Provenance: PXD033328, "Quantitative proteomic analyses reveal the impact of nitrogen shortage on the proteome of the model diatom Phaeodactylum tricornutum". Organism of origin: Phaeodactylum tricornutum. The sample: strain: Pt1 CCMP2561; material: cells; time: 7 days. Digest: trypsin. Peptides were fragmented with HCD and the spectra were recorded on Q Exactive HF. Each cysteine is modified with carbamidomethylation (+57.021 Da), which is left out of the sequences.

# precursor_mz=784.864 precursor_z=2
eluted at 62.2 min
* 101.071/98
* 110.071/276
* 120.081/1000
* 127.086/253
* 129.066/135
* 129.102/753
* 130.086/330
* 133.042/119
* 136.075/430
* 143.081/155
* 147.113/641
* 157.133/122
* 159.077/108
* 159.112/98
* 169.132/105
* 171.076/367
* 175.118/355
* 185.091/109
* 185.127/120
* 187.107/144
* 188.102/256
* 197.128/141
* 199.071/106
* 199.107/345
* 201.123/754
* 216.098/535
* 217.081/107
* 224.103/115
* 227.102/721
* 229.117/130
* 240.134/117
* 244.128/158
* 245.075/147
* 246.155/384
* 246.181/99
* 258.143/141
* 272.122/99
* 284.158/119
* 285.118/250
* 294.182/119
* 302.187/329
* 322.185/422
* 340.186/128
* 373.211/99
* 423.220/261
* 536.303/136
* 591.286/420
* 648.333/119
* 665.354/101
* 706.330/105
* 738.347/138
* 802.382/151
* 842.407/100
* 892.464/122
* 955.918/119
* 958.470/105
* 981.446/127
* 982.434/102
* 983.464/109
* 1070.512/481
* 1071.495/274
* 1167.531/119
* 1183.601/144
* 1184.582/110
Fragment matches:
ion	m/z
y1 +K	147.113
y3 +FE	423.220
y4 +L	536.303
y5 +E	665.354
y7 +NL	892.464
y9 +DC	1167.531
b2 +NT	216.098
y1-H2O	129.102
y1-NH3	130.086
y2-H2O	258.143
y5-NH3	648.333
b2-NH3	199.071
b3-H2O	285.118
a2	188.102
imm. F	120.081
imm. C(cam)	133.042
Peptide: NTSVDCNLELFEK
Confidence in the match: confident, 99%
PTMs: only the fixed ones | Calculated monoisotopic mass: 1567.7188 Da | Intensity explained: 34% | Bond coverage: 7 of 12 | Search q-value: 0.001 | Measured neutral mass: 1567.713 Da | Order taken from the database: N1-T2, S3-V4, D5-C6, N7-L8, F11-E12